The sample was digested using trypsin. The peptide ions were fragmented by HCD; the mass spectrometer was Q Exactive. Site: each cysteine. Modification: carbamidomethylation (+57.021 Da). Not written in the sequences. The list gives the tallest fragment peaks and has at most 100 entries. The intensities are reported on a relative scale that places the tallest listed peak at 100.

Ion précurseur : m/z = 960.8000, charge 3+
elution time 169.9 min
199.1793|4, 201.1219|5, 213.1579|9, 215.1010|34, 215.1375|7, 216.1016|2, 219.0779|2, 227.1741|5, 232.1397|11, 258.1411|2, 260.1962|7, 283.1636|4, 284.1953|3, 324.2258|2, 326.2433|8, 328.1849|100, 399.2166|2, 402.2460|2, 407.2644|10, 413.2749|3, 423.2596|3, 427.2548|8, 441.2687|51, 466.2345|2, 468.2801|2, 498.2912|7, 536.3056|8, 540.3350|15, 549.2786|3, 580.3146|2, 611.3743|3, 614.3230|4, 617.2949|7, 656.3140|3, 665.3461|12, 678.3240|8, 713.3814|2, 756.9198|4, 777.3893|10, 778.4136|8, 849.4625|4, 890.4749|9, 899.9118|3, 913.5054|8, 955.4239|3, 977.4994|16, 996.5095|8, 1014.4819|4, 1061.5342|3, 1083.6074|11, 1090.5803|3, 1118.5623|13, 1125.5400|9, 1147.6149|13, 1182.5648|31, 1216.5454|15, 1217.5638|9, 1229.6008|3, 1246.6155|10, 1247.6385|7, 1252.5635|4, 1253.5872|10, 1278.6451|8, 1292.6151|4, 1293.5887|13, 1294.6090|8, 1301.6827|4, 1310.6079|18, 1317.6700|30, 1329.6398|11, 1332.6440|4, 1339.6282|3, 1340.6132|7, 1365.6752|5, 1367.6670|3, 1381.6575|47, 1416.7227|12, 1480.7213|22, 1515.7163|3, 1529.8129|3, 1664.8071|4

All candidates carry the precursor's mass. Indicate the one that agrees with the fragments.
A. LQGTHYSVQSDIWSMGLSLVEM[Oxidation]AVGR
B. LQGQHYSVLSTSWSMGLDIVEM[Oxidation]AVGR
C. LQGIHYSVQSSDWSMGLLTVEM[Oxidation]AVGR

Selected: A, LQGTHYSVQSDIWSMGLSLVEM[Oxidation]AVGR. How many b and y ions does each candidate match? 15 for A, 6 for B and 5 for C.

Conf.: high, 90%
Annotated peaks: 232.1397 y2, 402.2460 y4, 549.2786 y5, 614.3230 y6-CH4SO, 656.3140 b12-H2O^2, 678.3240 y6, 777.3893 y7, 890.4749 y8, 913.5054 y9-CH4SO, 977.4994 y9, 996.5095 b9-H2O, 1014.4819 b9, 1083.6074 y11-CH4SO, 1090.5803 y10, 1147.6149 y11, 1216.5454 b11, 1278.6451 y12, 1301.6827 y13-CH4SO, 1329.6398 b12, 1365.6752 y13, 1515.7163 b13
Probably co-isolated: DVLLVAQGEM[Oxidation]ALEEFLK/2 at m/z 961.00, with 215.1010 b2, 260.1962 y2, 328.1849 b3, 407.2644 y3, 441.2687 b4, 536.3056 y4, 540.3350 b5, 611.3743 b6, 665.3461 y5, 849.4625 y7, 1125.5400 y9, 1182.5648 y10, 1381.6575 y12, 1480.7213 y13